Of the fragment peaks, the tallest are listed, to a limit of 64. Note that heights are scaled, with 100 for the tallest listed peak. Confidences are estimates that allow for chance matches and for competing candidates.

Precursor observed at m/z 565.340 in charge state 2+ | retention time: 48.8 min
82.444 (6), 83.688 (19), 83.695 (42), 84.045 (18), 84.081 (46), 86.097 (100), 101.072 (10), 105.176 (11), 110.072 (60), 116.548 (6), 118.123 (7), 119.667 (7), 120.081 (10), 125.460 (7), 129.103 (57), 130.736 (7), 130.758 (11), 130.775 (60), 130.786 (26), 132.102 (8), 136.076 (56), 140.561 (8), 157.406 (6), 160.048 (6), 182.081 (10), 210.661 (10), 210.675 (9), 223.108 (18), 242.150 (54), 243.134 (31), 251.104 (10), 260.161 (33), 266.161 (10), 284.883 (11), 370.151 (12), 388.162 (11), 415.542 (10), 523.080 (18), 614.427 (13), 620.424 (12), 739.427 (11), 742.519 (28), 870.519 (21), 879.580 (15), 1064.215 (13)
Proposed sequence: YSHKKILQL (very high)
Monoisotopic mass: 1128.6655 Da | Intensity explained: 59% | Backbone bonds with an ion: 5 of 8 | From protein: Phosphatidylinositol 3,4,5-trisphosphate 5-phosphatase 1 (INPP5D, Q92835) | Taxon: Homo sapiens | Precursor neutral mass: 1128.665 Da
Explained peaks: 132.102 is y1 | 260.161 is y2 | 614.427 is y5 | 742.519 is y6 | 879.580 is y7 | 251.104 is b2 | 388.162 is b3 | 870.519 is b7 | 242.150 is y2-H2O | 243.134 is y2-NH3 | 370.151 is b3-H2O | 739.427 is b6-H2O | 223.108 is a2 | 266.161 is int HK | 84.045 is imm(Q-NH3) | 84.081 is imm(K-NH3) | 86.097 is imm(L/I) | 101.072 is imm(Q) | 110.072 is imm(H) | 136.076 is imm(Y)

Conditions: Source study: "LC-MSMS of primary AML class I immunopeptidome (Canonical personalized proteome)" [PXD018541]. Sample origin: Homo sapiens. Recorded for this sample: material: leukemic blasts; clinical group: acute myeloid leukemia; extract: MHC class I peptides. A protease was not used on the sample before the peptides were measured. Which instrument? Q Exactive HF.